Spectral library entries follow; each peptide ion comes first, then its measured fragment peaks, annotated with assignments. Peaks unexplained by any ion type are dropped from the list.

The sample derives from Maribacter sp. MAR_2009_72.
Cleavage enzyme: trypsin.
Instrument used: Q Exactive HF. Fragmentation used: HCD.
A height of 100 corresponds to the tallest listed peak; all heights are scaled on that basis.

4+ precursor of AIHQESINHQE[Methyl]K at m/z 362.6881
101.0713 8 immonium Q
102.0549 12 immonium E
110.0714 100 immonium H
129.1023 54 y1-H2O
130.0862 17 y1-NH3
147.1122 29 y1
157.1337 38 a2
223.1557 11 internal-IH-CO
251.1493 36 internal-IH
252.1103 10 internal-NH
266.1250 26 internal-HQ
272.1627 6 y2-H2O
278.1486 16 y4++
290.1691 6 y2
322.1877 6 b3
335.1717 14 y5++
379.2081 10 internal-IHQ
400.2216 12 y3-H2O
401.2040 17 y3-NH3
418.2301 12 y3
421.8741 34 y10+++
435.2282 12 y7++
459.5706 9 y11+++
482.1983 9 internal-HQES
554.7763 9 y9-H2O++
632.3123 8 y10++
652.3073 7 y5-NH3
666.3223 5 b6
669.3275 24 y5
How sure: 0.90

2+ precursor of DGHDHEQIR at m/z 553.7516
86.0967 21 immonium L/I
110.0713 82 immonium H
158.0919 12 y1-NH3
175.1189 73 y1
195.0874 17 internal-GH
249.0973 9 internal-HE-H2O
253.0927 28 internal-HD
267.1080 9 internal-HE
282.1180 9 a3
288.2025 10 y2
292.1041 22 b3-H2O
310.1139 47 b3
341.6820 6 y5++
399.1963 8 y6++
407.1311 8 b4-H2O
410.1526 7 b7++
416.2614 21 y3
425.1413 37 b4
458.7205 10 y7-H2O++
467.7272 69 y7++
487.2361 10 y8-H2O++
496.2378 67 y8++
534.2052 6 a5
544.7457 52 prec-H2O++
545.3083 20 y4
562.1981 7 b5
682.3608 100 y5
691.2363 7 b6
780.3563 6 y6-NH3
797.3876 78 y6
819.2952 8 b7
How sure: 0.99

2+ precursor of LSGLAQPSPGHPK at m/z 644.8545
110.0714 12 immonium H
129.1021 100 y1-H2O
147.1127 16 y1
173.1283 12 a2
183.1126 8 b2-H2O
201.1228 21 b2
240.1345 26 b3-H2O
244.1658 18 y2
258.1444 32 b3
292.1404 5 internal-PGH
329.1813 19 internal-SGLA
343.2332 19 a4
371.2306 7 b4
384.1877 8 internal-AQPS
476.2239 18 internal-PSPGH
535.2986 24 y5
570.3276 5 b6
605.2988 11 y6-NH3
622.3291 9 y6
701.3709 10 y7-H2O
719.3820 88 y7
829.4309 8 y8-H2O
830.4157 18 y8-NH3
918.4742 24 y9
How sure: 0.99

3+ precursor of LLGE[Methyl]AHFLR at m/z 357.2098
86.0966 100 immonium L/I
110.0716 6 immonium H
120.0809 4 immonium F
158.0925 2 y1-NH3
173.0921 10 internal-GE[Methyl]-CO
175.1186 9 y1
199.1801 25 a2
201.0868 11 internal-GE[Methyl]
209.1028 4 internal-AH
227.1752 4 b2
272.1242 2 internal-GE[Methyl]A
286.6688 16 y4++
288.2015 6 y2
314.1708 2 internal-LGE[Methyl]
322.1859 9 y5++
384.7098 4 y6-H2O++
393.7156 2 y6++
422.2266 22 y7++
435.2701 16 y3
478.7671 6 y8++
572.3295 17 y4
643.3663 19 y5
786.4176 3 y6
843.4413 5 y7
How sure: 0.90

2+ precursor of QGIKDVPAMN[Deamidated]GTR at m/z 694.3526
168.0762 6 b2-H2O
175.1183 19 y1
186.0867 19 b2
276.1660 5 y2
281.1589 9 b3-H2O
299.1711 18 b3
333.1879 53 y3
448.2088 6 y4
524.2782 8 b5-H2O
525.2655 24 b5-NH3
545.2659 9 y10++
623.3520 5 b6-H2O
624.3317 18 b6-NH3
630.3142 6 y12++
641.3563 5 b6
685.3452 66 prec-H2O++
685.8414 100 prec-NH3++
747.3444 96 y7
846.4145 31 y8
961.4346 36 y9
1037.5017 5 b10-H2O
1038.5057 6 b10-NH3
1089.5374 17 y10
How sure: 0.99